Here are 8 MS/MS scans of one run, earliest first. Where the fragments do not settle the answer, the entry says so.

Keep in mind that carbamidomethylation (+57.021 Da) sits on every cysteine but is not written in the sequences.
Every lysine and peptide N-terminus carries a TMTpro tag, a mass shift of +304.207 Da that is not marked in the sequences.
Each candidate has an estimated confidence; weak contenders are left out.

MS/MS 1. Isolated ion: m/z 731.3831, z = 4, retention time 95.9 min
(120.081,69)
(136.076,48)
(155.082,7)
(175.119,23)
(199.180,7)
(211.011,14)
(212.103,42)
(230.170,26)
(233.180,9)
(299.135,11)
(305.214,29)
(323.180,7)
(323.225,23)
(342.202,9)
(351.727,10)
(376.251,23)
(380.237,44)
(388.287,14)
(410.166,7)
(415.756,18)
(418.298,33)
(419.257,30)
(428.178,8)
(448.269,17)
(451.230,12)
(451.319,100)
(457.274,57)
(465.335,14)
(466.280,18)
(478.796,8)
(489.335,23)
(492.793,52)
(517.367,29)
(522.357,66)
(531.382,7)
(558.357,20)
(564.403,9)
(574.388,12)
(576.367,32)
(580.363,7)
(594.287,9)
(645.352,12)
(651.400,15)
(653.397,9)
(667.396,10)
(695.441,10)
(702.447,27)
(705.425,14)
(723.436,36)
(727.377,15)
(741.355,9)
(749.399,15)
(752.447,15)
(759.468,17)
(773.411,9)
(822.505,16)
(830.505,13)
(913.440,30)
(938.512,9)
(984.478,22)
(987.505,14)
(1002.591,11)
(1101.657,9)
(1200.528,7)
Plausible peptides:
1. LLEDRVAEFTTNLM[Oxidation]EEEEK via the M+2 peak (0.45)
2. LLEDRVAEFTTN[Deamidated]LM[Oxidation]EEEEK via the M+1 peak (0.05)
3. none of these (0.50)
The extra dalton could be deamidation or an isotope peak.
Fragment matches for the first candidate: {"y1": 451.319, "y2": 580.363, "b1": 418.298, "b2": 531.382, "b5(2+)": 466.280, "b7": 1101.657, "b5-18(2+)": 457.274, "imm. F": 120.081, "intact tag": 305.214}

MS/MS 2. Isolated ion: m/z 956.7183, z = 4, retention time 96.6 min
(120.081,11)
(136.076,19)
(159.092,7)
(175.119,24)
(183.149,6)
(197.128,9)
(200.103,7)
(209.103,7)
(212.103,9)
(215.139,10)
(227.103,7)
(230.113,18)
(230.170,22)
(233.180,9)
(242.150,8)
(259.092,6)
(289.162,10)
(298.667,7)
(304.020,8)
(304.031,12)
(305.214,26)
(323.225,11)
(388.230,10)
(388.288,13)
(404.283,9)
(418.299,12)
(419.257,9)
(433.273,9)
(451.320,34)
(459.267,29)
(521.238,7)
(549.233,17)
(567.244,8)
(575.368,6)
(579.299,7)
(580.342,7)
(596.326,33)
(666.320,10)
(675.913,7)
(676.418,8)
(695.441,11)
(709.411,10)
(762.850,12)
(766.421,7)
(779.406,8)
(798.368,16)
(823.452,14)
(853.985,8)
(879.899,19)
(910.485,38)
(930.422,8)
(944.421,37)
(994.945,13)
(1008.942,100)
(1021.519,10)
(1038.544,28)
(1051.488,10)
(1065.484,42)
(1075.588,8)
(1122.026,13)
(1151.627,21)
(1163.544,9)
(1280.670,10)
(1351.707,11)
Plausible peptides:
1. NSCISEEERDAYEELLTQAEIQSNIHAVNR via the M+1 peak (0.98)
Share of listed intensity explained: 69%
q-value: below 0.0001
Fragment matches: {"y1": 175.119, "y2": 289.162, "y3": 388.230, "y4": 459.267, "y5": 596.326, "y5(2+)": 298.667, "y6": 709.411, "y7": 823.452, "y8": 910.485, "y9": 1038.544, "y10": 1151.627, "y11": 1280.670, "y12": 1351.707, "b1": 419.257, "b3": 666.320, "b4": 779.406, "b10(2+)": 762.850, "b11(2+)": 798.368, "b12(2+)": 879.899, "b13(2+)": 944.421, "b14(2+)": 1008.942, "b15(2+)": 1065.484, "b16(2+)": 1122.026, "y5-17": 579.299, "y9-17": 1021.519, "b17-18(2+)": 1163.544, "internal-LT-18": 197.128, "internal-QA": 200.103, "internal-HA": 209.103, "internal-TQ-18": 212.103, "internal-LT": 215.139, "internal-TQ": 230.113, "internal-IQ": 242.150, "internal-EE": 259.092, "imm. Y": 136.076, "intact tag": 305.214}

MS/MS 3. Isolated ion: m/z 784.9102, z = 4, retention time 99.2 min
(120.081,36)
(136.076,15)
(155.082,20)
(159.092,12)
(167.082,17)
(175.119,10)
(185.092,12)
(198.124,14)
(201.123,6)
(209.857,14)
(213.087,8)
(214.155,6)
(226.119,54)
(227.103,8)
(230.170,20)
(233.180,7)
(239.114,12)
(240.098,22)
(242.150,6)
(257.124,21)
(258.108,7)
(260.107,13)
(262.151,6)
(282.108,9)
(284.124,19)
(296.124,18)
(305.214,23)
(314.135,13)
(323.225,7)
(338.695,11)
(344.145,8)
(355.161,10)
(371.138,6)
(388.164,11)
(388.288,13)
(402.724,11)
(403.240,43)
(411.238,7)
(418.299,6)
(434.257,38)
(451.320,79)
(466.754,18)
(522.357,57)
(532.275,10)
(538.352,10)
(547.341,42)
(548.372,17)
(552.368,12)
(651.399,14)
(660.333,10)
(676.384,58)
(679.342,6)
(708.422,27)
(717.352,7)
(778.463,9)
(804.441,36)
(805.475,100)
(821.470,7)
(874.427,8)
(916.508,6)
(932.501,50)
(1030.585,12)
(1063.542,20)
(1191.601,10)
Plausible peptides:
1. ELEQQMQQILDDP[Oxidation]SEPQPGEAK via the M+2 peak (0.80)
2. ELEQQMQQILDDPSEP[Oxidation]QPGEAK via the M+2 peak (0.05)
3. none of these (0.15)
Too few site-determining ions to place the modification firmly.
Source protein: Carnitine O-palmitoyltransferase 1, liver isoform (Cpt1a, P32198)
Location: 358-379
Organism: Rattus norvegicus
Fragment matches for the first candidate: {"y1": 451.320, "y2": 522.357, "y3": 651.399, "y4": 708.422, "y5": 805.475, "y5(2+)": 403.240, "y7": 1030.585, "b1": 434.257, "b2": 547.341, "b3": 676.384, "b4": 804.441, "b5": 932.501, "b6": 1063.542, "b7": 1191.601, "y6-17": 916.508, "internal-PG": 155.082, "internal-PQ-28": 198.124, "internal-QI-28": 214.155, "internal-PQ": 226.119, "internal-EP": 227.103, "internal-EQ-18": 240.098, "internal-QI": 242.150, "internal-QQ": 257.124, "internal-EQ": 258.108, "internal-QM": 260.107, "internal-PGE": 284.124, "internal-SEP-18": 296.124, "internal-SEP": 314.135, "internal-LDD": 344.145, "internal-EPQ": 355.161, "internal-QQM": 388.164, "intact tag": 305.214}

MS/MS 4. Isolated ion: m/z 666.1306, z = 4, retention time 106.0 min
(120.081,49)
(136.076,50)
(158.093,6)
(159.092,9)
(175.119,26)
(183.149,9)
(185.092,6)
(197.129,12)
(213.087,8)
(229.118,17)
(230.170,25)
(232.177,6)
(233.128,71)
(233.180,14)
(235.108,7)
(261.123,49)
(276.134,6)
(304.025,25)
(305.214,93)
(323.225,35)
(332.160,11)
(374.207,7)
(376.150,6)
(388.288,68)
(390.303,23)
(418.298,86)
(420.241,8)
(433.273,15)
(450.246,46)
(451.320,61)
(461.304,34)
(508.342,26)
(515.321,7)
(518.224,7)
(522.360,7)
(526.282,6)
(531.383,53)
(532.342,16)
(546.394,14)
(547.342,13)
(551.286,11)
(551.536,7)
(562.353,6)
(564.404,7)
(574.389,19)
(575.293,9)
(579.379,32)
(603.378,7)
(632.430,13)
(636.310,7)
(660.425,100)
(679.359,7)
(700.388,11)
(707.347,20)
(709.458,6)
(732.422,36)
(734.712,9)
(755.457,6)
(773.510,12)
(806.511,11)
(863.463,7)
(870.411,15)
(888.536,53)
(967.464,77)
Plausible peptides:
1. LLEIDPYLKPYAADFQR via the M+1 peak (0.99)
Share of listed intensity explained: 63%
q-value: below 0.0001
Source protein: 1,4-alpha-glucan branching enzyme (Gbe1, A0A0G2JTB2)
Location: 31-47
Organism: Rattus norvegicus
Fragment matches: {"y1": 175.119, "y3": 450.246, "y5": 636.310, "y6": 707.347, "y7": 870.411, "y8": 967.464, "y9(2+)": 700.388, "b1": 418.298, "b2": 531.383, "b3": 660.425, "b4": 773.510, "b5": 888.536, "y1-17": 158.093, "a1": 390.303, "a3": 632.430, "internal-DP-28": 185.092, "internal-DP": 213.087, "internal-ID": 229.118, "internal-PY-28": 233.128, "internal-YA": 235.108, "internal-PY": 261.123, "internal-FQ": 276.134, "internal-PYA": 332.160, "internal-PYL": 374.207, "internal-DPY": 376.150, "internal-PYAAD": 518.224, "internal-LK": 546.394, "internal-YLK": 709.458, "internal-PYLK": 806.511, "imm. F": 120.081, "imm. Y": 136.076, "intact tag": 305.214}

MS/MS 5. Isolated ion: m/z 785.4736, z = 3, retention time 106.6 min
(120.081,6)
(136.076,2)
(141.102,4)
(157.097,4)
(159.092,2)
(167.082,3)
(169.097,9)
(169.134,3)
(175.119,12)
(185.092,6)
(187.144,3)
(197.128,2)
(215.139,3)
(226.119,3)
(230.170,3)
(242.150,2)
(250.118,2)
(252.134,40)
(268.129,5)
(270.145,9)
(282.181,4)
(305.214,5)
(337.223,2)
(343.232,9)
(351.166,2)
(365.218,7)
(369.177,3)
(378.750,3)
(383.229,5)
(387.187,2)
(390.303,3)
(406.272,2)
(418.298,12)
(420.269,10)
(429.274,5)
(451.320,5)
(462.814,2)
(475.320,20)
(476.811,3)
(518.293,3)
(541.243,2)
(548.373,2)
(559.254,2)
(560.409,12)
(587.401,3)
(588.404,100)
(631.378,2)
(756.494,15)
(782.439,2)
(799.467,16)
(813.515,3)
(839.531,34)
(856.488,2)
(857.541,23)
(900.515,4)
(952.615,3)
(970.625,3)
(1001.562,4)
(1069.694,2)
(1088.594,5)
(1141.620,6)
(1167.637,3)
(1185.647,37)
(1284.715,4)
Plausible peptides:
1. LGLPATIVVPSTTPALTIER via the M+1 peak (0.99)
Share of listed intensity explained: 81%
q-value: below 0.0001
Source protein: L-serine dehydratase/L-threonine deaminase (Sds, P09367)
Location: 115-134
Organism: Rattus norvegicus
Fragment matches: {"y1": 175.119, "y4": 518.293, "y5": 631.378, "y7": 799.467, "y8": 900.515, "y9": 1001.562, "y10": 1088.594, "y11": 1185.647, "y12": 1284.715, "b1": 418.298, "b2": 475.320, "b3": 588.404, "b5": 756.494, "b6": 857.541, "b7": 970.625, "b8": 1069.694, "y7-17": 782.439, "y11-18": 1167.637, "b6-18": 839.531, "b7-18": 952.615, "a1": 390.303, "a3": 560.409, "internal-PA-28": 141.102, "internal-PS-28": 157.097, "internal-PS-18": 167.082, "internal-PA": 169.097, "internal-VP-28": 169.134, "internal-PS": 185.092, "internal-TI-28": 187.144, "internal-VP": 197.128, "internal-TI": 215.139, "internal-PAT-18": 252.134, "internal-PAT": 270.145, "internal-LPA": 282.181, "internal-LPAT": 383.229, "internal-PSTT": 387.187, "intact tag": 305.214}

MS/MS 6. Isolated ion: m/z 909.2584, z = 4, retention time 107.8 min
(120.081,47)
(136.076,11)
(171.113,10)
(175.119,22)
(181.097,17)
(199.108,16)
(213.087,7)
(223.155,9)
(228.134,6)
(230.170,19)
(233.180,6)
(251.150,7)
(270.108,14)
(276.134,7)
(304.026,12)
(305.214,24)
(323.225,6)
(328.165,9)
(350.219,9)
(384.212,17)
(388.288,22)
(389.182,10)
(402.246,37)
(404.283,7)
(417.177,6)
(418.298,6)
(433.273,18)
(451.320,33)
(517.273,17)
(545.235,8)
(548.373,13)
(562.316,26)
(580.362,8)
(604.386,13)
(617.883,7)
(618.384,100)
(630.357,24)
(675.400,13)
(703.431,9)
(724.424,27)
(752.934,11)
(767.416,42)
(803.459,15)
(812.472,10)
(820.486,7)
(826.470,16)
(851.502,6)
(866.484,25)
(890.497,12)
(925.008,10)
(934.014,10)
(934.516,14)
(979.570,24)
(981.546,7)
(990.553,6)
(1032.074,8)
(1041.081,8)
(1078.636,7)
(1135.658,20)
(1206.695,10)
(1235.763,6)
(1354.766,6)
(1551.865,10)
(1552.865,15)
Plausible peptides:
1. QELQKPDGFQSLTPTFAGVLVHIDNLR via the M+2 peak (0.99)
Share of listed intensity explained: 78%
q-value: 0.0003
Source protein: GDH/6PGL endoplasmic bifunctional protein (H6pd, A6IUC4)
Location: 327-353
Organism: Rattus norvegicus
Fragment matches: {"y1": 175.119, "y3": 402.246, "y4": 517.273, "y5": 630.357, "y6": 767.416, "y6(2+)": 384.212, "y7": 866.484, "y8": 979.570, "y9": 1078.636, "y10": 1135.658, "y11": 1206.695, "y14": 1551.865, "b1": 433.273, "b2": 562.316, "b3": 675.400, "b4": 803.459, "b5": 1235.763, "b5(2+)": 618.384, "b7(2+)": 724.424, "b8(2+)": 752.934, "b9(2+)": 826.470, "b10(2+)": 890.497, "b11(2+)": 934.014, "b12(2+)": 990.553, "b13(2+)": 1041.081, "b11-18(2+)": 925.008, "b12-18(2+)": 981.546, "b13-18(2+)": 1032.074, "internal-TP-28": 171.113, "internal-TP-18": 181.097, "internal-TP": 199.108, "internal-PD": 213.087, "internal-HI-28": 223.155, "internal-NL": 228.134, "internal-HI": 251.150, "internal-PDG": 270.108, "internal-FQ": 276.134, "internal-LVH": 350.219, "internal-PDGF": 417.177, "internal-PDGFQ": 545.235, "imm. F": 120.081, "intact tag": 305.214, "b11(2+) 13C": 934.516, "y14 13C": 1552.865}

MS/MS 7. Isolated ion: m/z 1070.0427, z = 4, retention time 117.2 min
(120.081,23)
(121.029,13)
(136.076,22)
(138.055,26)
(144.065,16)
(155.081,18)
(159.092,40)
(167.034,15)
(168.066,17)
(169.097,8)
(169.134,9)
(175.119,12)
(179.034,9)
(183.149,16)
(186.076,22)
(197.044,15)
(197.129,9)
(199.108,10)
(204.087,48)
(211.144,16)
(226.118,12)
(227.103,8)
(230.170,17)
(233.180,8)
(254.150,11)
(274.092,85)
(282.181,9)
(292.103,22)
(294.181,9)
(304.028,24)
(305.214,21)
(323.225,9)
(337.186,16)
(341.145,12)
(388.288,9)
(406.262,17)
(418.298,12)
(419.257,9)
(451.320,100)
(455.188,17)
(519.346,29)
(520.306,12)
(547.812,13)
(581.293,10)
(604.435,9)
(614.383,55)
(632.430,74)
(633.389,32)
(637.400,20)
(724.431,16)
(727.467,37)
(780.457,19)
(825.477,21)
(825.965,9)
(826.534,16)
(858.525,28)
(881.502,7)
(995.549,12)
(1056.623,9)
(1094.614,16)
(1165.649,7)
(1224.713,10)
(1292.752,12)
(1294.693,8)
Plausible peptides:
1. NTIFTNVAETSDGGVYWEGIDEPLAPGVTITSWK via the M+1 peak (0.90)
Share of listed intensity explained: 34%
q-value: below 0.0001
Source protein: Phosphoenolpyruvate carboxykinase, cytosolic [GTP] (Pck1, P07379)
Location: 354-387
Organism: Rattus norvegicus
Fragment matches: {"y1": 451.320, "y2": 637.400, "y3": 724.431, "y4": 825.477, "y9": 1292.752, "b1": 419.257, "b2": 520.306, "b3": 633.389, "b4": 780.457, "b5": 881.502, "b6": 995.549, "b7": 1094.614, "b8": 1165.649, "b9": 1294.693, "internal-APG": 226.118, "internal-PGV": 254.150, "internal-PLA": 282.181, "imm. F": 120.081, "imm. Y": 136.076, "imm. W": 159.092, "intact tag": 305.214}

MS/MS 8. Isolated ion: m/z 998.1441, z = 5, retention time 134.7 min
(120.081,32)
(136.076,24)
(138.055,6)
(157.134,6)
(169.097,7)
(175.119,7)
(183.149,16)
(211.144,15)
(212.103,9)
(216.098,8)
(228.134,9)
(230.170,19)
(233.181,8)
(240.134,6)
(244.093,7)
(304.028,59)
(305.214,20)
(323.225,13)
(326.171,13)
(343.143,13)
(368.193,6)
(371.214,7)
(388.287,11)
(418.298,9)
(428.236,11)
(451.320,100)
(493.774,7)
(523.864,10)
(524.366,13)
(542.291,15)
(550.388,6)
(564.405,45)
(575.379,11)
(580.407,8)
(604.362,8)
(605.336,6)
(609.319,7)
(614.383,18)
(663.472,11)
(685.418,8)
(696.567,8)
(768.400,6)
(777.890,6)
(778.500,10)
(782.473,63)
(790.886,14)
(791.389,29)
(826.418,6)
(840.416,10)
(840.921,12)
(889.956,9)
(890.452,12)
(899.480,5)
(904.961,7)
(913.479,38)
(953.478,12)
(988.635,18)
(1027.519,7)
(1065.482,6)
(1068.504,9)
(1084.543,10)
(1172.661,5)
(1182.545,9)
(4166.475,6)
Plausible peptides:
1. NWYQGDNPNKPMNPLITGVFGAVAGAASVFGNTPLDVIK via the M+1 peak (0.85)
2. none of these (0.15)
Share of listed intensity explained: 43%
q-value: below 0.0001
Source protein: Tricarboxylate transport protein, mitochondrial (Slc25a1, P32089)
Location: 207-245
Organism: Rattus norvegicus
Fragment matches: {"y1": 451.320, "y2": 564.405, "y3": 663.472, "y4": 778.500, "y6": 988.635, "b2": 605.336, "b3": 768.400, "b5": 953.478, "b6": 1068.504, "b7": 1182.545, "b10(2+)": 913.479, "b12(2+)": 1027.519, "b13(2+)": 1084.543, "b10-17(2+)": 904.961, "internal-GAV": 228.134, "internal-PLD": 326.171, "internal-PMN": 343.143, "imm. F": 120.081, "imm. Y": 136.076, "intact tag": 305.214}

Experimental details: Sample: Rattus norvegicus. Sample conditions: strain: Wistar (RjHan:WI), male; material: liver; fraction: 2. Digest: trypsin. The peptide ions were fragmented by HCD; the mass spectrometer was Q Exactive HF.